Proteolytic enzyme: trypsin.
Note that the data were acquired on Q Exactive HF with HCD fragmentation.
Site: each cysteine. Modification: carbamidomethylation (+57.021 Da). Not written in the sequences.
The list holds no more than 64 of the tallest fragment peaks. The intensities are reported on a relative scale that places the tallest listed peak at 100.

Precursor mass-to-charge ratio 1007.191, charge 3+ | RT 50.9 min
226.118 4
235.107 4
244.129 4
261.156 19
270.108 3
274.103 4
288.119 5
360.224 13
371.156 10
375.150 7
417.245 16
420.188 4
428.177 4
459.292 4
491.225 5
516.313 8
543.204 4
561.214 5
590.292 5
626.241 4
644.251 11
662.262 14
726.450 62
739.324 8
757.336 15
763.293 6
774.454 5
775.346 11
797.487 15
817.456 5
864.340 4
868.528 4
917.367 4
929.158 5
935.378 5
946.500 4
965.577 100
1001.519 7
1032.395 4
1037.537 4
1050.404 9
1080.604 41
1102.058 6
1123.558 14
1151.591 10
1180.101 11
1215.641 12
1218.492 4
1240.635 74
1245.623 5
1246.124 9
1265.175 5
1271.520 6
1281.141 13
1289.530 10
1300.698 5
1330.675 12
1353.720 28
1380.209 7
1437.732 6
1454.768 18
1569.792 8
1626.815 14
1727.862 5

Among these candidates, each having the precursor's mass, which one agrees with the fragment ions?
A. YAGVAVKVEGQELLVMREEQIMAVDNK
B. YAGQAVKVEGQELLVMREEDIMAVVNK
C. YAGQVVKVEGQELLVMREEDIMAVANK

Candidate B, YAGQAVKVEGQELLVMREEDIMAVVNK. b and y ion matches: 3 for A, 23 for B and 5 for C.

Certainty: 99%
Fragment annotation: 261.156 -> y2; 360.224 -> y3; 459.292 -> y4; 774.454 -> y7; 1037.537 -> y18++; 1102.058 -> y19++; 1151.591 -> y20++; 1215.641 -> y21++; 1265.175 -> y22++; 1300.698 -> y23++; 929.158 -> y25+++; 235.107 -> b2; 420.188 -> b4; 491.225 -> b5; 590.292 -> b6; 817.456 -> b8; 946.500 -> b9; 1001.519 -> b18++; 1123.558 -> b20++; 1180.101 -> b21++; 1245.623 -> b22++; 1281.141 -> b23++; 1330.675 -> b24++; 1380.209 -> b25++; 244.129 -> y2-NH3; 1246.124 -> b22++ isotope